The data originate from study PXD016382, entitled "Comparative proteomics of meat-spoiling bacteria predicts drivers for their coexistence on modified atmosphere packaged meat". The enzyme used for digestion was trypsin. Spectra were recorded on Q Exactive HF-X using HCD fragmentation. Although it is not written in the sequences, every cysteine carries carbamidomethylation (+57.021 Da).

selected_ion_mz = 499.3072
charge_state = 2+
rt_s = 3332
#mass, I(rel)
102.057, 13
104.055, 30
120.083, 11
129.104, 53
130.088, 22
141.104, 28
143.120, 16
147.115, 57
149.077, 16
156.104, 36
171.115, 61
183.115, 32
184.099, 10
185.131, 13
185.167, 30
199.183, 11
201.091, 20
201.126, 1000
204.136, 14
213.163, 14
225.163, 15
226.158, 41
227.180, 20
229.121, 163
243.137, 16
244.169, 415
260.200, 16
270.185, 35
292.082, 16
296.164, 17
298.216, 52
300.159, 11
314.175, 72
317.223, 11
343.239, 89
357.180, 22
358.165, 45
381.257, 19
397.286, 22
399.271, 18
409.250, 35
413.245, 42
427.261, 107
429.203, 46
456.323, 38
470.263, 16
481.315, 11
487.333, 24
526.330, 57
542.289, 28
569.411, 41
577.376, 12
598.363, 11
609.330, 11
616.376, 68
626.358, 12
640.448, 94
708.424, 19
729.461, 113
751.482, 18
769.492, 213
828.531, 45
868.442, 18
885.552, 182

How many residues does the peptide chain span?
9 residues in total.

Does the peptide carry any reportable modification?
Modifications to report: none.

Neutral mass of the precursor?
996.600 Da, obtained as 2 × (m/z − 1.00728).

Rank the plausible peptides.
* DIEALLVPK, 0.99

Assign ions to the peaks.
147.115 (y1); 244.169 (y2); 343.239 (y3); 456.323 (y4); 569.411 (y5); 640.448 (y6); 769.492 (y7); 229.121 (b2); 358.165 (b3); 429.203 (b4); 542.289 (b5); 129.104 (y1-H2O); 130.088 (y1-NH3); 226.158 (y2-H2O); 751.482 (y7-H2O); 201.126 (a2); 185.131 (AL internal); 185.167 (LV-CO internal); 199.183 (LL-CO internal); 201.091 (EA internal); 213.163 (LV internal); 227.180 (LL internal); 243.137 (IE internal); 296.164 (IEA-H2O internal); 298.216 (ALL internal); 314.175 (IEA internal); 397.286 (ALLV internal); 427.261 (IEAL internal); 102.057 (imm(E))
Further peaks fit a co-eluting peptide: IGVIENLLK, 2+, precursor 499.82. Ions: 171.115 (b2); 260.200 (y2); 270.185 (b3); 487.333 (y4); 616.376 (y5); 626.358 (b6); 729.461 (y6); 828.531 (y7); 885.552 (y8)